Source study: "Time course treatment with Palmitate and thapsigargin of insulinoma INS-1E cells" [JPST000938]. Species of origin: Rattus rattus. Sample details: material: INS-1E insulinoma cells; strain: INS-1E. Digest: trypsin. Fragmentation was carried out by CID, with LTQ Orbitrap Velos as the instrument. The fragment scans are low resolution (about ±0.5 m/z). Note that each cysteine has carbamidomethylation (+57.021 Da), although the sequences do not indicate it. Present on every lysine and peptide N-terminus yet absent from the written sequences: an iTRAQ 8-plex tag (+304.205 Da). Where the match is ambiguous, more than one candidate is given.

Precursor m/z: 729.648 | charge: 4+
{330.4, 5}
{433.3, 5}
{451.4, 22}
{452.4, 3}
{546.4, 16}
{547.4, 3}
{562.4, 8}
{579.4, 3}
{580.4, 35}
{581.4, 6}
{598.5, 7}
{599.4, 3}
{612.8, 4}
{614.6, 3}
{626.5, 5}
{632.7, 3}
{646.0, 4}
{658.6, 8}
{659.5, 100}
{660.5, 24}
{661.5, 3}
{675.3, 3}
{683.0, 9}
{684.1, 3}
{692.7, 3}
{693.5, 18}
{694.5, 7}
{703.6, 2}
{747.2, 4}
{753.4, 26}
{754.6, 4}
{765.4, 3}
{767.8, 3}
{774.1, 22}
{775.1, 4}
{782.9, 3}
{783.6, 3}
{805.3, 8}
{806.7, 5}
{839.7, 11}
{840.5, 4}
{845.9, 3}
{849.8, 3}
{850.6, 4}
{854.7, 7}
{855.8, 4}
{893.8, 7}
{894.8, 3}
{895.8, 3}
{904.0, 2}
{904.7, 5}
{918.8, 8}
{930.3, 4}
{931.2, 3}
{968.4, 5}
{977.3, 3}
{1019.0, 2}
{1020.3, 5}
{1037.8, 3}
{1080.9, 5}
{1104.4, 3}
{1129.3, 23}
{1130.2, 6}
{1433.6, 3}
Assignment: QIIPPGFCTNTNDFLSLLEK
Conf.: 99%
Next best: none found
PTMs: only the fixed ones | Chemical formula: C118[13C]14H211N31[15N]2O38S | Intensity explained: 52% | Bonds covered: 7 of 19 | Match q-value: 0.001 | Stretches of unproven order: Q1-I2, P4-F7, C8-S16
Assigned peaks:
y1 +K: 451.4
y2 +E: 580.4
y3 +L: 693.5
y4 +L: 806.7
y13++: 930.3
y17++: 1129.3
b2 +QI: 546.4
b3 +I: 659.5
y2-H2O: 562.4
y1 M+1: 452.4
b2 M+1: 547.4
y2 M+1: 581.4
b3 M+1: 660.5
y3 M+1: 694.5